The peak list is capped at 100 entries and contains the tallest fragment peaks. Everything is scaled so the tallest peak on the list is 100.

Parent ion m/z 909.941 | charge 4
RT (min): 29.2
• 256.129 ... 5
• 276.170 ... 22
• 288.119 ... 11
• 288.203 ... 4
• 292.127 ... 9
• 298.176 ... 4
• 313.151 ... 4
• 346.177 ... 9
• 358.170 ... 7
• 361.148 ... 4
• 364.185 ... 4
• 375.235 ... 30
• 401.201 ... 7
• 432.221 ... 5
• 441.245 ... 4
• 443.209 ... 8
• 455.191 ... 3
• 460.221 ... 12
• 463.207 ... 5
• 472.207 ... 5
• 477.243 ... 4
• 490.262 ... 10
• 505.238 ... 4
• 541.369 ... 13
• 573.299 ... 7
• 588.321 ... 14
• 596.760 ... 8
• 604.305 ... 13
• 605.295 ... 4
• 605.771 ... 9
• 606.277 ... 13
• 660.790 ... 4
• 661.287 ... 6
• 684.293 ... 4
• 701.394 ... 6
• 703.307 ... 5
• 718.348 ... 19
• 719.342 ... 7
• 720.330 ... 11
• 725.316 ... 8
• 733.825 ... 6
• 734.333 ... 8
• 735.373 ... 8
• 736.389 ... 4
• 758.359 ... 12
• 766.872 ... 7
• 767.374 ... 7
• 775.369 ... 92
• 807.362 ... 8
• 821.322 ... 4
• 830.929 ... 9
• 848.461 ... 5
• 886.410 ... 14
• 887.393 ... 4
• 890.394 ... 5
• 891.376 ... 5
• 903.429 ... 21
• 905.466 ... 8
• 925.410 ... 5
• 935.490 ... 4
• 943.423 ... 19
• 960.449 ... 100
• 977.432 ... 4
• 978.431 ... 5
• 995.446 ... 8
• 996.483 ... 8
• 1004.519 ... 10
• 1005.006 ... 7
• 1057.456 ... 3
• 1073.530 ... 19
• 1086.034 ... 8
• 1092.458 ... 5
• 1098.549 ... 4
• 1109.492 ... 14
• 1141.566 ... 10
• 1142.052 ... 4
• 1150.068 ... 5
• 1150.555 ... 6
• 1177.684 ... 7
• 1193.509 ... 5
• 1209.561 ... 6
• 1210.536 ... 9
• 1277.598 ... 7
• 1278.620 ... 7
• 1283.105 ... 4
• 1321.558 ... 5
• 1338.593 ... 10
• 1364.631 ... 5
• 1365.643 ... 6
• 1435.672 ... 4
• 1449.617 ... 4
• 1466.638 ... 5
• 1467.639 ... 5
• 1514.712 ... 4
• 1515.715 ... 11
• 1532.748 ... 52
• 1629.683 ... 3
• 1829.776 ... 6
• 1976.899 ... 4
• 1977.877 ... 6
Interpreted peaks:
y2 +IR	288.20
y3 +S	375.24
y4 +D	490.26
y5 +N	604.31
y6 +N	718.35
y7 +G	775.37
y8 +Q	903.43
y9 +G	960.45
y10 +L	1073.53
y12 +GF	1277.60
y13 +S	1364.63
y14 +A	1435.67
y15 +P	1532.75
y15(2+)	766.87
y16(2+) +K	830.93
y19(2+) +SIF	1004.52
y20(2+) +Y	1086.03
y21(2+) +Q	1150.07
b3 +KND	358.17
b4 +F	505.24
b5 +T	606.28
b6 +N	720.33
b7 +S	807.36
b9 +TS	995.45
b10 +N	1109.49
b11 +T	1210.54
b11(2+)	605.77
b12 +Q	1338.59
b13 +Q	1466.64
b13(2+)	733.83
b14 +Y	1629.68
b17 +SIF	1976.90
b20(3+) +KPA	758.36
y8-NH3	886.41
y8-H2O(2+)	443.21
y9-NH3	943.42
y9-NH3(2+)	472.21
y15-H2O	1514.71
y15-NH3	1515.72
y21-NH3(2+)	1141.57
b6-NH3	703.31
b8-H2O	890.39
b8-NH3	891.38
b9-H2O	977.43
b9-NH3	978.43
b10-NH3	1092.46
b11-NH3	1193.51
b11-H2O(2+)	596.76
b12-NH3	1321.56
b12-H2O(2+)	660.79
b12-NH3(2+)	661.29
b13-NH3	1449.62
b13-NH3(2+)	725.32
a4	477.24
int PAS	256.13
int FK	276.17
int QY	292.13
int PASG	313.15
int YSI-H2O	346.18
int YSI	364.19
int PASGF	460.22
int PASGFL	573.30
b13(2+) M+1	734.33
y15(2+) M+1	767.37
y13 M+1	1365.64
b13 M+1	1467.64
Sequence: KNDFTNSTSNTQQYSIFKPASGFLGQGNNDSIR
Posterior probability: 99%
Next best: none
Mods: none | Formula: C156H238N46O55 | Calculated monoisotopic mass: 3635.7241 Da | Share of listed intensity explained: 80% | Bond coverage: 25 of 32 | Source protein: Protein PSP2 (PSP2, P50109) | Location: 502-534 | Taxon: Saccharomyces cerevisiae | Precursor neutral mass: 3635.735 Da | Order not fixed by the main ion series: K1-D3, T8-S9, S15-F17, G22-F23, I32-R33

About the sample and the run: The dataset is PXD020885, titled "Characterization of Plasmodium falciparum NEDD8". The sample was taken from Saccharomyces cerevisiae. Sample details: strain: BY4741; material: anti-HA immunoprecipitate of cell lysate; genotype: wild type; treatment: anti-HA immunoprecipitation; medium: YPD; extract: in-gel tryptic digest. The proteins underwent trypsin digestion. Acquisition: HCD on Q Exactive HF.